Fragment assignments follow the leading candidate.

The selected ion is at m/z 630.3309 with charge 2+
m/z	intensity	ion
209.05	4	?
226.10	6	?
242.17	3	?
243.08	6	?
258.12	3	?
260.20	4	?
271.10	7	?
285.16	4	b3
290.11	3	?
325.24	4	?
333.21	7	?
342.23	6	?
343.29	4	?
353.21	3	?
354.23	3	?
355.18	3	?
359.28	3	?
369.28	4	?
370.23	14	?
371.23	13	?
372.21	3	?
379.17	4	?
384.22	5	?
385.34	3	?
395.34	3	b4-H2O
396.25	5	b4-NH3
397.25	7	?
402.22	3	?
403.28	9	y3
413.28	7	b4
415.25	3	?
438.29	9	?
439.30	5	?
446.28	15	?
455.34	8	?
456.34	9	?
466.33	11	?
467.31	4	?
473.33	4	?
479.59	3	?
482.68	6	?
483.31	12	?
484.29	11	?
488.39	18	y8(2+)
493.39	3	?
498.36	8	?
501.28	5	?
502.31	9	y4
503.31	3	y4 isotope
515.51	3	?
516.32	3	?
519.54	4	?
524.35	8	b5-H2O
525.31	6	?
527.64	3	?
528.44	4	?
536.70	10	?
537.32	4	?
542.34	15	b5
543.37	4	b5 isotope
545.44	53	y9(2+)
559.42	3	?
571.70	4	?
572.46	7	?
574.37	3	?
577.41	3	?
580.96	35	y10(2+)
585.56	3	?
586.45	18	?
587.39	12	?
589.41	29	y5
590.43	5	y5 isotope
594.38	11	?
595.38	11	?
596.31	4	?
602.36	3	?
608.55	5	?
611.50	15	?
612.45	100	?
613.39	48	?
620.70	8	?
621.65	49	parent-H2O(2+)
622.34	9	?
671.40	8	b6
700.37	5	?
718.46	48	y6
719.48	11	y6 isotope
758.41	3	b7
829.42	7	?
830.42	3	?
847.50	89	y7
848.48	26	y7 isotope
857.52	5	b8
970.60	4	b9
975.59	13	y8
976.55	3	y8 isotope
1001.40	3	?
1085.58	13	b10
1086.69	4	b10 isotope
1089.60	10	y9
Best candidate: VANKEESVIDR
ID confidence: 0.99
Not ruled out: none found
Precursor mass error: -3.6 ppm; Species: Butyrivibrio fibrisolvens; Order not shown by the fragments: none

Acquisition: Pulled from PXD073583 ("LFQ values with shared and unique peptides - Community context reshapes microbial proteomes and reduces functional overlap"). Sample conditions: medium: YCFA medium. Enzymatic digestion was performed using trypsin. Which fragmentation method? CID. Expect fragment mass errors of up to 0.5 m/z.